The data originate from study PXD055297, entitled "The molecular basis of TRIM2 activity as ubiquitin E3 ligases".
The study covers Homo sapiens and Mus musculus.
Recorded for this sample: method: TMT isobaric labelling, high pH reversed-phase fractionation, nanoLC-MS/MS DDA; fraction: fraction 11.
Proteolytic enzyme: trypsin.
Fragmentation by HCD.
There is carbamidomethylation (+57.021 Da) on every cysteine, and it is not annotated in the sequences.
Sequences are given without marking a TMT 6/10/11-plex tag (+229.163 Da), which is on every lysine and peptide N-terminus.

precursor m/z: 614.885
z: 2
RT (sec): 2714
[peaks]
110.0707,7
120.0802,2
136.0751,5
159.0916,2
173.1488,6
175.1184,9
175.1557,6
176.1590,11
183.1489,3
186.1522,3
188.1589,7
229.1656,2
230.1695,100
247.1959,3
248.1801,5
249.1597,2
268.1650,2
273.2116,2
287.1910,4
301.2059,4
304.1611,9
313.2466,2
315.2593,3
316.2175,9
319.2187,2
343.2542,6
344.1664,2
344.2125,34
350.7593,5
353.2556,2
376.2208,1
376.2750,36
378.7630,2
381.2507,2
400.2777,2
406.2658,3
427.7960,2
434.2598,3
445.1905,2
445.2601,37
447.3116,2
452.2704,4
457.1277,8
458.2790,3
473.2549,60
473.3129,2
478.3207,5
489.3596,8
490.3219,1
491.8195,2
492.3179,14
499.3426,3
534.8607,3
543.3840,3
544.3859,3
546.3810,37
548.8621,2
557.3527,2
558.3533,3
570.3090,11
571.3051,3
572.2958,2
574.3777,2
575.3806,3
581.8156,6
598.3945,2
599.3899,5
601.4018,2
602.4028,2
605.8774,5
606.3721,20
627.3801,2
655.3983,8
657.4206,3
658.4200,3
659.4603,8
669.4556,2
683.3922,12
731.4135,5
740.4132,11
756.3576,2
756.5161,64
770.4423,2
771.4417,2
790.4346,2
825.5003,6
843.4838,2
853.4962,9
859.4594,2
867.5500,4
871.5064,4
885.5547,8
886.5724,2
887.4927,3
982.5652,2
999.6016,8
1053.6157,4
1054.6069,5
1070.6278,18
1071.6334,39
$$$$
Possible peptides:
* NEPIGLK 99%
Modified residues: only the fixed ones
Molecular formula: C50[13C]8H99N11[15N]2O15
Calculated mass: 1227.7593 Da
Cleavages seen: 6 of 6
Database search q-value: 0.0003
Residues the ladder does not order: none
Interpreted peaks: 230.1695 = tag ion; 268.1650 = internal PIG; 316.2175 = a1; 344.2125 = b1; 376.2750 = y1; 378.7630 = y5^2; 381.2507 = internal PIGL; 445.2601 = a2; 473.2549 = b2; 489.3596 = y2; 546.3810 = y3; 570.3090 = b3; 605.8774 = precursor-18^2; 606.3721 = precursor-17^2; 655.3983 = a4; 659.4603 = y4; 683.3922 = b4; 740.4132 = b5; 756.5161 = y5; 825.5003 = a6; 853.4962 = b6; 867.5500 = y6-18; 885.5547 = y6